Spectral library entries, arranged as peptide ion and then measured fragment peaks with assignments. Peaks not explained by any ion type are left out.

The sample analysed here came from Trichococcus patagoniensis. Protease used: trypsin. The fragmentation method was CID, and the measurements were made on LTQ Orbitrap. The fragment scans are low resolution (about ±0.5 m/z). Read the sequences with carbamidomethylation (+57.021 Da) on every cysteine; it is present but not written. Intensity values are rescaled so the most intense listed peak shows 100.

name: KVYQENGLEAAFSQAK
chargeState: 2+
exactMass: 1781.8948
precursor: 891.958
  m/z (Th)      I (%) annotation
    391.13         13         b3
    433.11         27         y4
    648.13         18         b5
    651.21         46         y6
    696.95         11     y13 2+
    722.40         68         y7
    762.35         13         b6
    778.46         17     y14 2+
    851.35         75         y8
    852.19         15     y8 M+1
    883.12         98   p-H2O 2+
    932.41         35         b8
    964.37         18         y9
   1021.43         39        y10
   1022.42         23    y10 M+1
   1061.33         77         b9
   1062.49         25     b9 M+1
   1135.44         72        y11
   1136.44         30    y11 M+1
   1246.46         15    y12-H2O
   1247.40         17    y12-NH3
   1264.44        100        y12
   1265.39         30    y12 M+1
   1350.36         73        b12
   1351.49         39    b12 M+1
   1375.50         19    y13-NH3
   1392.50         42        y13
   1393.52         25    y13 M+1
   1437.59         34        b13
   1555.66         77        y14
   1556.64         23    y14 M+1
   1654.56         26        y15
   1655.52         23    y15 M+1
Reliability: firm

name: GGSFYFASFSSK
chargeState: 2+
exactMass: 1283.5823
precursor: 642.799
  m/z (Th)      I (%) annotation
    302.93         11     y3-H2O
    538.00         24     y5-NH3
    555.19         46         y5
    614.34         15     y11 2+
    625.99         93         y6
    633.32         72   p-H2O 2+
    773.39         81         y7
    817.01         68         b8
    936.24        100         y8
    964.27         18         b9
   1138.13         10        b11
Reliability: firm